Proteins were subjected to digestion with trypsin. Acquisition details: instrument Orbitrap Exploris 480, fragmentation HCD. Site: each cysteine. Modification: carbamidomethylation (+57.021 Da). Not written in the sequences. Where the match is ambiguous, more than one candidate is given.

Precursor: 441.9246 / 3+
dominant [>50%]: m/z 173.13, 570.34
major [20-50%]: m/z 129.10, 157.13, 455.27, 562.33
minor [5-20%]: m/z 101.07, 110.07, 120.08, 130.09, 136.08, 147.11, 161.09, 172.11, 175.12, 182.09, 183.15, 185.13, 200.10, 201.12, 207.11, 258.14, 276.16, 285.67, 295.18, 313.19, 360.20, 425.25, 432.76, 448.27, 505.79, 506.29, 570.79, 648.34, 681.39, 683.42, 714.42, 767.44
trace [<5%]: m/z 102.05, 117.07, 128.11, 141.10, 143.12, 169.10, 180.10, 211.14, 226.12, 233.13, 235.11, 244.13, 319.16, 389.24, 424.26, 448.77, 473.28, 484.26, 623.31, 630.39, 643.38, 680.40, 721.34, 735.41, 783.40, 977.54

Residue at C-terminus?
Lysine (K).

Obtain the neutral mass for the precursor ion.
It comes to 1322.752 Da, via (m/z − 1.00728) × 3.

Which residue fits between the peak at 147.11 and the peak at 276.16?
Observed difference: 129.05. Matching residue: glutamate (E). Residue mass: 129.04.

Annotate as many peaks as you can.
immonium Q (101.07), immonium E (102.05), immonium H (110.07), y1-H2O+ (129.10), y1-NH3+ (130.09), y1+ (147.11), a2+ (173.13), b2+ (201.12), y2-H2O+ (258.14), y2+ (276.16), y3+ (389.24), y7++ (448.27), y8++ (505.79), y8++ 13C (506.29), y9++ (562.33), y5+ (630.39), y6+ (767.44)

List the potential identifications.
{"SILDKHQILEK": 0.99}

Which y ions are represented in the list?
y1, y2, y3, y5, y6, y7, y8 and y9.

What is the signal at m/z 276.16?
m/z 276.16 is y2+: the last 2 residues (EK), charge 1+.